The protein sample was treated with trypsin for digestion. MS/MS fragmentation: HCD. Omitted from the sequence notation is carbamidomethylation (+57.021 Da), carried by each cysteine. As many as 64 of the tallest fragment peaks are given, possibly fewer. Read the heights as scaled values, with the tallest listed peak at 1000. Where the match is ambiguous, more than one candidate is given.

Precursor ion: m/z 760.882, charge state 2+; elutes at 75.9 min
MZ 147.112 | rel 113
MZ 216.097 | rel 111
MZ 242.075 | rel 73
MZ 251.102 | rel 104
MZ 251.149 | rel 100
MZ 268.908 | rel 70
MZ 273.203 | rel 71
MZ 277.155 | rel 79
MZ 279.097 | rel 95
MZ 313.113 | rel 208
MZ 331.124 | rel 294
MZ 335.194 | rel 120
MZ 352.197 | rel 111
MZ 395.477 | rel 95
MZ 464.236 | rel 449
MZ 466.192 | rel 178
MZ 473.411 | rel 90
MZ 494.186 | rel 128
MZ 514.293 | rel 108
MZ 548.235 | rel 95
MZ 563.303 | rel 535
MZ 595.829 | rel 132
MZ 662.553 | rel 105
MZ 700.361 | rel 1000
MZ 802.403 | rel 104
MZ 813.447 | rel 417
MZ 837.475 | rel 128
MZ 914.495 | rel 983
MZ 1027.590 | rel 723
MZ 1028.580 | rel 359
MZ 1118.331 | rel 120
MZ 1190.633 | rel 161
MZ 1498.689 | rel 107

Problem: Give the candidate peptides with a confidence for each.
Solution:
1) AGSDYLTIHVESTK (prob. 99%)

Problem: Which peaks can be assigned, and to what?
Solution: y1 147.112, b3 216.097, int DY-CO 251.102, int IH 251.149, int YL 277.155, int DY 279.097, b4-H2O 313.113, b4 331.124, y3 335.194, int TIH 352.197, y4 464.236, a5 466.192, b5 494.186, y9^2+ 514.293, y5 563.303, y10^2+ 595.829, y6 700.361, y7 813.447, y8 914.495, y9 1027.590, y10 1190.633

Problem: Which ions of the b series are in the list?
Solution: b3, b4 and b5.

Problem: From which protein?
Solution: Ribulose-phosphate 3-epimerase (rpe, A0A1Z3N6J6, Bdellovibrio bacteriovorus), residues 79 to 92.

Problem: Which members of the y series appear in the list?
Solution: y1, y3, y4, y5, y6, y7, y8, y9 and y10.

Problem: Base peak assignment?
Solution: Assignment for m/z 700.361: y6, i.e. the last 6 residues (HVESTK), charge 1+.